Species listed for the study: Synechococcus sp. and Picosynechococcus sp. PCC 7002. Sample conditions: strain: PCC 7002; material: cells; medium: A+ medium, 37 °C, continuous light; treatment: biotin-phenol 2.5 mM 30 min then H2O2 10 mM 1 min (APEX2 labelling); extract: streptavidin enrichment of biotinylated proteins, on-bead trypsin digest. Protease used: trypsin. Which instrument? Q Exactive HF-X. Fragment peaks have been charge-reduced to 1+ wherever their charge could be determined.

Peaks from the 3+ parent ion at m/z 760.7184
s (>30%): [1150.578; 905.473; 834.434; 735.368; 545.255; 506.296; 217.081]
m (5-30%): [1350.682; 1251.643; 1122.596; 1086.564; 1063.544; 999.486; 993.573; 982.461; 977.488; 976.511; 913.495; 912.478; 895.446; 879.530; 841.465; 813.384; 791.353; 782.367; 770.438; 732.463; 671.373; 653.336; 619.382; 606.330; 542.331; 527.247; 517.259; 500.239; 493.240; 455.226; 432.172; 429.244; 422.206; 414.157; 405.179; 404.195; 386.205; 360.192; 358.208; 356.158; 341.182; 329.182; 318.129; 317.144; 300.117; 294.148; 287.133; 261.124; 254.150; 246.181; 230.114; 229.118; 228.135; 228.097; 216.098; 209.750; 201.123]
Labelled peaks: 294.15 y2 +M[Oxidation]K, 422.21 y3 +Q, 493.24 y4 +A, 606.33 y5 +L, 735.37 y6 +E, 834.43 y7 +V, 905.47 y8 +A, 976.51 y9 +A, 1063.54 y10 +S, 1150.58 y11 +S, 1350.68 y13 +SI, 217.08 b2 +SE, 318.13 b3 +T, 432.17 b4 +N, 545.26 b5 +I, 358.21 y3-CH4SO, 404.20 y3-H2O, 405.18 y3-NH3, 429.24 y4-CH4SO, 542.33 y5-CH4SO, 671.37 y6-CH4SO, 770.44 y7-CH4SO, 300.12 b3-H2O, 414.16 b4-H2O, 527.25 b5-H2O, 517.26 a5, 201.12 SI internal, 216.10 TN internal, 228.14 NI internal, 229.12 VE internal, 230.11 TGA internal, 287.13 GTGA internal, 317.14 SSAA internal, 329.18 TNI internal, 386.21 TNIG internal
Sequence: SETNIGTGAVSISSAAVELAQM[Oxidation]K (0.99)
Calculated mass: 2279.1315 Da | Explained intensity: 57% | Cleavages seen: 15 of 22 | Observed mass: 2279.133 Da | Residues whose order the peaks leave open: S1-E2, G6-V10, S11-I12, M22-K23